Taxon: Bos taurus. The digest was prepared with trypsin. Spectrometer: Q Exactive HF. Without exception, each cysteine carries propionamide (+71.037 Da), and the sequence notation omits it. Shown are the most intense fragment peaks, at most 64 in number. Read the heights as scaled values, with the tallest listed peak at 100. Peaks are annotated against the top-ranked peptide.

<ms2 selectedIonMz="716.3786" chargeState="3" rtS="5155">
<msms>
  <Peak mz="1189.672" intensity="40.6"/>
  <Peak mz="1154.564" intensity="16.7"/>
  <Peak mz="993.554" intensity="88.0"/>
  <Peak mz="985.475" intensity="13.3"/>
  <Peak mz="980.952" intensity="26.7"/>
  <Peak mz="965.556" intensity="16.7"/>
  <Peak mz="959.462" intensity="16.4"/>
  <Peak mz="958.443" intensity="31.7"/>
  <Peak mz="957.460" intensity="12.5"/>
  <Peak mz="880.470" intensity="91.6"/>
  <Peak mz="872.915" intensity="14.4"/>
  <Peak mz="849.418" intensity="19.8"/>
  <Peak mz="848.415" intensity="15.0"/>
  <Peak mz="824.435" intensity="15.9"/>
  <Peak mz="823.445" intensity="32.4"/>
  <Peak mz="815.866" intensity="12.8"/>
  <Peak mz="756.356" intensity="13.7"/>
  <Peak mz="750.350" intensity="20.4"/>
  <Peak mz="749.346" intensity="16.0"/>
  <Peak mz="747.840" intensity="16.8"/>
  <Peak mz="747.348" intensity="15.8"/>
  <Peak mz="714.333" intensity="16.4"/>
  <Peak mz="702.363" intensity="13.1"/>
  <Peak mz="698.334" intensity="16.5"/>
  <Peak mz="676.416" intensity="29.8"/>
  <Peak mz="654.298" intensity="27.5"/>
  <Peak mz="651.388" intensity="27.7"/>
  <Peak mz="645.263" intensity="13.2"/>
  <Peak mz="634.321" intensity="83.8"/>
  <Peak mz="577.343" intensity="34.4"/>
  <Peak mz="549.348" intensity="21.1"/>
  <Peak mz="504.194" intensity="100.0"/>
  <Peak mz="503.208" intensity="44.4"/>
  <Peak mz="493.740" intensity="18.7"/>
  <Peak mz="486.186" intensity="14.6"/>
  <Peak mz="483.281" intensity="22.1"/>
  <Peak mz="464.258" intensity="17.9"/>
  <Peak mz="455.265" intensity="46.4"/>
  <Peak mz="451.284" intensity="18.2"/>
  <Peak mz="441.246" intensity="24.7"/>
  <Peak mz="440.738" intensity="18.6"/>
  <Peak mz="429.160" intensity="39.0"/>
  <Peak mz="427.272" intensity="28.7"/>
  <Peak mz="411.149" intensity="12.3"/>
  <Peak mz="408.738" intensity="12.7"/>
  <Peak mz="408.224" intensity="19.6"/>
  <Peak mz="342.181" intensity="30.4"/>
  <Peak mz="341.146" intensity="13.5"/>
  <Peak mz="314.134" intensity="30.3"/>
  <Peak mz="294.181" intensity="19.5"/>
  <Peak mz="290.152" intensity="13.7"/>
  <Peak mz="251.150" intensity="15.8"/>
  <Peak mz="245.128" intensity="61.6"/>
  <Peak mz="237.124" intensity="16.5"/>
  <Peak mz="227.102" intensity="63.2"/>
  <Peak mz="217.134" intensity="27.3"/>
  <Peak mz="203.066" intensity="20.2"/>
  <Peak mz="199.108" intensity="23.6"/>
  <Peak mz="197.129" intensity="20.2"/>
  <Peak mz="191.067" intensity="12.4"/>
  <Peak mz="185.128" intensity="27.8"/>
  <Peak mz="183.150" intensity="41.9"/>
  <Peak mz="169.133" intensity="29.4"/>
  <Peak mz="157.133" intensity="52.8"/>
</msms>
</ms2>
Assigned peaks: {"y(2)": 191.067, "y(5)": 504.194, "y(7)": 714.333, "y(9)": 958.443, "y(11)": 1154.564, "b(5)": 464.258, "b(6)": 577.343, "b(7)": 676.416, "b(8)": 823.445, "b(9)": 880.470, "b(9)^2+": 440.738, "b(10)": 993.554, "b(12)": 1189.672, "y(5)-H2O": 486.186, "a(6)": 549.348, "a(10)": 965.556, "internal PVP": 294.181, "internal PES": 314.134, "internal PFP": 342.181, "internal PESD": 429.160, "internal PVPF": 441.246, "internal PFPI": 455.265, "internal PVPFPI": 651.388}
Ranked matches:
1. AVVHGIVM[+15.9949]GIPVPFPIPESDG - 0.99
Monoisotopic mass: 2146.1133 Da
Precursor mass error: +0.3 ppm
Cleavages seen: 10 of 20
Neutral mass: 2146.114 Da